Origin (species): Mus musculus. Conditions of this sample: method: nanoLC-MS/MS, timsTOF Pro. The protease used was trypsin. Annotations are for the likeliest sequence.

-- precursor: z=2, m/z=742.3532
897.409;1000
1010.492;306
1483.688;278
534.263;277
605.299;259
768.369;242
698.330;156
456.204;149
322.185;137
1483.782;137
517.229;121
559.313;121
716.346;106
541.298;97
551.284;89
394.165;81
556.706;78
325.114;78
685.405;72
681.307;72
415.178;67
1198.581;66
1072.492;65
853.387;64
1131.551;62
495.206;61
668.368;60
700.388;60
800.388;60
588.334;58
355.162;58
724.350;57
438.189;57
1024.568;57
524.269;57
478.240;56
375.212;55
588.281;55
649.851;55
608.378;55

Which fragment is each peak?
322.185 y2, 355.162 b4-H2O, 456.204 b5-H2O, 534.263 y4, 588.281 y5-NH3, 605.299 y5, 698.330 b7-H2O, 716.346 b7, 768.369 y6, 897.409 y7, 1010.492 y8, 1198.581 y10

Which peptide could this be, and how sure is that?
LGDSTIEYAPDFR
Chance of being right: 99%